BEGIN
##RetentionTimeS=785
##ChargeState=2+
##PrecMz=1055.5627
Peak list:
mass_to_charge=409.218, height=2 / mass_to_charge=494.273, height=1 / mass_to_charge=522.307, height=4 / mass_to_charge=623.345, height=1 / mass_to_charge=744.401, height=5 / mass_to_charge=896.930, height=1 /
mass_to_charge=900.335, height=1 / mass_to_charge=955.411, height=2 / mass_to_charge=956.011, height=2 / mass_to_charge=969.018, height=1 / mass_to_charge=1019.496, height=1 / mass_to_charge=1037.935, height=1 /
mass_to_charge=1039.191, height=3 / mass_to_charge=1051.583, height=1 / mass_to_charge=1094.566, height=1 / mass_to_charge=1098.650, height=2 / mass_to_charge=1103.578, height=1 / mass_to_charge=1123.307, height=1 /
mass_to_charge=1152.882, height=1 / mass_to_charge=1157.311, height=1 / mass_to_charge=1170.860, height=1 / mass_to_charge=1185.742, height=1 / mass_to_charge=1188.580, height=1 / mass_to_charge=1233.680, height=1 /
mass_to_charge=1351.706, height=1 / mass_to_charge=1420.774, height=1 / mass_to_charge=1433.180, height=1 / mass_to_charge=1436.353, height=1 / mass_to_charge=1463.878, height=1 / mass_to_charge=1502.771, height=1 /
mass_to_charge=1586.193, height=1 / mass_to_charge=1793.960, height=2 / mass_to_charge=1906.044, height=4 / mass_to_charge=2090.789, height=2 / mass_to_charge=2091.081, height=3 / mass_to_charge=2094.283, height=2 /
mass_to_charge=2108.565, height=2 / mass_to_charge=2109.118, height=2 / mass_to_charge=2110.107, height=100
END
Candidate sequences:
#1 TVHAITATQKTVDGPSGKLW (confidence 0.90)
Molecular formula: C94H152N26O29
Theoretical neutral mass: 2109.1219 Da
Precursor error: -5.2 ppm
Share of listed intensity explained: 12%
Backbone bonds with an ion: 6 of 19
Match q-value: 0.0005
Stretches of unproven order: T1-A4, A7-K10, T11-D13, G14-L19
Peaks accounted for: 744.40 (y7), 522.31 (b5), 1906.04 (b19), 409.22 (b4), 1051.58 (b10), 1502.77 (b15-H2O), 623.35 (b6), 1233.68 (b12-H2O)

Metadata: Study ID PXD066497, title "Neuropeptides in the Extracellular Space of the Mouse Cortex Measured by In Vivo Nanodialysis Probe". Sample origin: Mus musculus. Dialysate: collected in capillaries, C18 ZipTip cleanup. Tissue: three-step extraction (water, acidified acetone, 0.25% formic acid). nanoElute C18 column (75 µm x 150 mm), 0.1% formic acid/acetonitrile gradient, timsTOF Pro, DDA-PASEF or PRM-PASEF. Was there a digestion step? No, the peptides were measured without protease treatment. Which instrument? timsTOF Pro.